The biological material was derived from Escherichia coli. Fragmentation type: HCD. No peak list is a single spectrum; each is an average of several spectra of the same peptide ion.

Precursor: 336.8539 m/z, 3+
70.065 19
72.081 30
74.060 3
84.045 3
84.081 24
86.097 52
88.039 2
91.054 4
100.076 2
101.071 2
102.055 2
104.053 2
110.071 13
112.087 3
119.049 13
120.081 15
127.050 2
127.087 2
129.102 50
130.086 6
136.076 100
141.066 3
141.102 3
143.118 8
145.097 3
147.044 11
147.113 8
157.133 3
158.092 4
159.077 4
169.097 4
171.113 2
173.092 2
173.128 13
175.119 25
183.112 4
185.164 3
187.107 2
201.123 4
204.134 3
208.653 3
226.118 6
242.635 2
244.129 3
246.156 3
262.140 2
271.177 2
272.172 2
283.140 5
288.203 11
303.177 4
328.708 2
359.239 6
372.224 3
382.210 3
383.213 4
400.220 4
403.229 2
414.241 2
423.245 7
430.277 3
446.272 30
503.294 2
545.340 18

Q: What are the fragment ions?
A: {"y1": 175.119, "y2": 288.203, "y3": 359.239, "y4": 446.272, "y5": 545.340, "y8²⁺": 423.245, "y1-NH3": 158.092, "y2-NH3": 271.177, "y6-NH3²⁺": 328.708, "y8-H2O²⁺": 414.241, "SA-H2O internal": 141.066, "SA internal": 159.077, "VS-H2O internal": 169.097, "VS internal": 187.107, "DK internal": 244.129, "GDKV internal": 400.220, "immonium V": 72.081, "immonium K-NH3": 84.081, "immonium L/I": 86.097, "immonium D": 88.039, "immonium R-NH3": 112.087, "immonium Y": 136.076}

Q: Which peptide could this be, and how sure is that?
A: YGDKVSALR
Certainty: secure
Also possible: -

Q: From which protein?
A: Adenylosuccinate lyase (purB, P0AB89), residues 16 to 24.

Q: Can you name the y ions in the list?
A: y1, y2, y3, y4, y5 and y8.